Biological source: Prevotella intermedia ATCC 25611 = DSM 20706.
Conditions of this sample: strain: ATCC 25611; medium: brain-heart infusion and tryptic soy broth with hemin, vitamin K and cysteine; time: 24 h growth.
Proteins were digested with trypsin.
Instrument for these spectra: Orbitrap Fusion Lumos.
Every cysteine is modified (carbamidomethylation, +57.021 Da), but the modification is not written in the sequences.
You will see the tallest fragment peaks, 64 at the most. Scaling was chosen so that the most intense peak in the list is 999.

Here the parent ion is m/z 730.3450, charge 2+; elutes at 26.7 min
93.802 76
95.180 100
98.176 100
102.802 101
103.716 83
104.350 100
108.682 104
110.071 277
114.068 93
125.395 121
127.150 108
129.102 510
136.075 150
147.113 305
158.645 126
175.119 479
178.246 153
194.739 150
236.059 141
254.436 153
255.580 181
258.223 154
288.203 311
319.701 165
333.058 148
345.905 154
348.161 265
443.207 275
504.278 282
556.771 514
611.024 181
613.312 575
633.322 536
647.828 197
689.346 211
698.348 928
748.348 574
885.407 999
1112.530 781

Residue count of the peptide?
Length: 13 residues.

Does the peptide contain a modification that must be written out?
Modified: yes (oxidation on M1).

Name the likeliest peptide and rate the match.
M[Oxidation]SLGGLHDESEIR (99%)

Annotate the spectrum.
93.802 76 n/a
95.180 100 n/a
98.176 100 n/a
102.802 101 n/a
103.716 83 n/a
104.350 100 n/a
108.682 104 n/a
110.071 277 imm H
114.068 93 n/a
125.395 121 n/a
127.150 108 n/a
129.102 510 n/a
136.075 150 n/a
147.113 305 n/a
158.645 126 n/a
175.119 479 y1
178.246 153 n/a
194.739 150 n/a
236.059 141 n/a
254.436 153 n/a
255.580 181 n/a
258.223 154 n/a
288.203 311 y2
319.701 165 n/a
333.058 148 n/a
345.905 154 n/a
348.161 265 b3
443.207 275 y7++
504.278 282 y4
556.771 514 y10++
611.024 181 n/a
613.312 575 y11++
633.322 536 y5
647.828 197 y12-H2O++
689.346 211 n/a
698.348 928 parent-CH4SO++
748.348 574 y6
885.407 999 y7
1112.530 781 y10